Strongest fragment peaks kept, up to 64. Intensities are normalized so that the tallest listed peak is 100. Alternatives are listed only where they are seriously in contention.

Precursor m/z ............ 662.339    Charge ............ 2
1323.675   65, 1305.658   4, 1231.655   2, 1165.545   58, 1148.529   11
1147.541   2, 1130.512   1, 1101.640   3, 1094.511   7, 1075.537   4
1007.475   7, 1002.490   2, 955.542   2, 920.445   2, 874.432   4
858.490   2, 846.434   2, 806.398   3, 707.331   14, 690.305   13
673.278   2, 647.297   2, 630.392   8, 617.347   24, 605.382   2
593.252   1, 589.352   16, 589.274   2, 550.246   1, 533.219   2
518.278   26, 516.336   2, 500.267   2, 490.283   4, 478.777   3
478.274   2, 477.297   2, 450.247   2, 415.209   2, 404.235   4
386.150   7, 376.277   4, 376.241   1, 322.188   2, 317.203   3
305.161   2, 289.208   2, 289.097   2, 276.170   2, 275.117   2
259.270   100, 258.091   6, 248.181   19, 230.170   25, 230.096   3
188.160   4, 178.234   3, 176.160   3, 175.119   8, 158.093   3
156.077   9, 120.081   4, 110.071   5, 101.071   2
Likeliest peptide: (tmt)-SSNVPC(cam)QFR
Match confidence: 0.99
Calculated monoisotopic mass: 1322.6604 Da; Share of listed intensity explained: 47%; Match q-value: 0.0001; Precursor neutral mass: 1322.663 Da; Residues the ladder does not order: P5-C6
Ion assignments:
175.119	y1
322.188	y2
450.247	y3
707.331	y5
806.398	y6
920.445	y7
1007.475	y8
317.203	b1
404.235	b2
518.278	b3
617.347	b4
874.432	b6
1002.490	b7
158.093	y1-NH3
305.161	y2-NH3
593.252	y4-NH3
690.305	y5-NH3
500.267	b3-H2O
289.208	a1
376.241	a2
490.283	a3
589.352	a4
846.434	a6
1323.675	p
386.150	int. PC(cam)Q
533.219	int. PC(cam)QF
101.071	Imm-Q
120.081	Imm-F
230.170	intact tag

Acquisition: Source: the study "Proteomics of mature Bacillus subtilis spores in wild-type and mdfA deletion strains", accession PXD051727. Biological source: Bacillus subtilis PY79. Experimental condition: strain: PY79; material: mature spores; extract: high pH reversed-phase peptide fraction; fraction: 5. For digestion, trypsin was used. Spectra were acquired on Orbitrap Fusion.